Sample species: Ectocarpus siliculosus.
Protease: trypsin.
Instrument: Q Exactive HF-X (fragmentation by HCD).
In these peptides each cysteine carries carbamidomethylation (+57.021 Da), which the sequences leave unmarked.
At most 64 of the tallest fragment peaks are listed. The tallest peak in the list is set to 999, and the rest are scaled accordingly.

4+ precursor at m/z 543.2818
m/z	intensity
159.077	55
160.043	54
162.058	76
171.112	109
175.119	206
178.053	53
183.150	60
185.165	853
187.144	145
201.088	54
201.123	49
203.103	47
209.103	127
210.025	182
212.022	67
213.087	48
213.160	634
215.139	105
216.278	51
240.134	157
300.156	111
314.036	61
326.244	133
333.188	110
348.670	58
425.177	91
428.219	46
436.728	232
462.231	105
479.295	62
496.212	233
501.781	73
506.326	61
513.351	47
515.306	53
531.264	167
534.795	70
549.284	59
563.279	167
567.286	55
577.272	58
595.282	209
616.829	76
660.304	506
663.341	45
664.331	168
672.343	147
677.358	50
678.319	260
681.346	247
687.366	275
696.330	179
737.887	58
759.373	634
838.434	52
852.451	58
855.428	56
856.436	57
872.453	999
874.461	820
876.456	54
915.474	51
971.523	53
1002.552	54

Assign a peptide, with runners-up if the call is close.
* AHSEAVTIETEKPITTESAR, 99%

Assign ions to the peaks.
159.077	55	n/a
160.043	54	n/a
162.058	76	n/a
171.112	109	n/a
175.119	206	y1
178.053	53	n/a
183.150	60	n/a
185.165	853	n/a
187.144	145	n/a
201.088	54	n/a
201.123	49	n/a
203.103	47	n/a
209.103	127	b2
210.025	182	n/a
212.022	67	n/a
213.087	48	n/a
213.160	634	n/a
215.139	105	n/a
216.278	51	n/a
240.134	157	n/a
300.156	111	int(EAV)
314.036	61	n/a
326.244	133	n/a
333.188	110	y3
348.670	58	b7++
425.177	91	b4
428.219	46	n/a
436.728	232	n/a
462.231	105	y4
479.295	62	n/a
496.212	233	b5
501.781	73	y9++
506.326	61	n/a
513.351	47	n/a
515.306	53	n/a
531.264	167	n/a
534.795	70	n/a
549.284	59	n/a
563.279	167	y5
567.286	55	a6
577.272	58	b6-H2O
595.282	209	b6
616.829	76	y11++
660.304	506	n/a
663.341	45	n/a
664.331	168	y6
672.343	147	y12-H2O++
677.358	50	n/a
678.319	260	b7-H2O
681.346	247	y12++
687.366	275	n/a
696.330	179	b7
737.887	58	y13++
759.373	634	n/a
838.434	52	n/a
852.451	58	n/a
855.428	56	n/a
856.436	57	y8-H2O
872.453	999	n/a
874.461	820	y8
876.456	54	n/a
915.474	51	n/a
971.523	53	n/a
1002.552	54	y9
Apparently also in the isolation window: LVIVENNQR (2+), giving b2 at 213.16, b3 at 326.24, y4 at 531.26, y5 at 660.30, y6 at 759.37, y7 at 872.45, y8 at 971.52